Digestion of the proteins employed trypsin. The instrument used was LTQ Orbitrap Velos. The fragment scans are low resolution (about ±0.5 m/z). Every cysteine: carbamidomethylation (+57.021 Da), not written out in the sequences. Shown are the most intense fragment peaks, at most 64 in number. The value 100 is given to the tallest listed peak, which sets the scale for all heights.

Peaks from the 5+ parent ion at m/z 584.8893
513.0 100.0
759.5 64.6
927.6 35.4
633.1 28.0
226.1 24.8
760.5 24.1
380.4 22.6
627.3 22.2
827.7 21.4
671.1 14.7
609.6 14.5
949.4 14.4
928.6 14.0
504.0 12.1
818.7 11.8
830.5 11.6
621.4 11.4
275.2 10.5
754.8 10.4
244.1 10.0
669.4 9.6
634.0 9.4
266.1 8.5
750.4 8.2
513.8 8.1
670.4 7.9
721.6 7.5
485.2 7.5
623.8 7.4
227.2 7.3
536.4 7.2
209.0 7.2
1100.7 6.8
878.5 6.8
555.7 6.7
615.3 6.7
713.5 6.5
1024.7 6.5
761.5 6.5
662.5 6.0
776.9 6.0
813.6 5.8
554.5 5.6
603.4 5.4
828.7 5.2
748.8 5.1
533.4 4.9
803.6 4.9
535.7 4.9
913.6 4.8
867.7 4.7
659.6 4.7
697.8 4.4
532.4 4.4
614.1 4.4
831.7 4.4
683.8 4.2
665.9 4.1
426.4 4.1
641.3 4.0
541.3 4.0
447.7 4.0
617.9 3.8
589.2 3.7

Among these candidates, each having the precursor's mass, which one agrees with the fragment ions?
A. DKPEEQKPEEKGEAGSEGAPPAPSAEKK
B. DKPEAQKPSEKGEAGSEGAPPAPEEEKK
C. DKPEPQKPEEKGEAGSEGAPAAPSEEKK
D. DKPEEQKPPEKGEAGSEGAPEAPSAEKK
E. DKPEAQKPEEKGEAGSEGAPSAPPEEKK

B - DKPEAQKPSEKGEAGSEGAPPAPEEEKK. Matched b and y ions stand at 11 for A, 26 for B, 4 for C, 5 for D and 15 for E.

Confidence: almost certain
Ions assigned:
b2-H2O	226.1
b2	244.1
y2	275.2
y6^2	380.4
y9^2	513.0
y4	533.4
b5	541.3
b18^3	609.6
b19^3	633.1
y5	662.5
b6	669.4
y6	759.5
y6+i	760.5
b15^2	776.9
y7	830.5
y7+i	831.7
b18^2	913.6
y8	927.6
y8+i	928.6
b19^2	949.4
y9	1024.7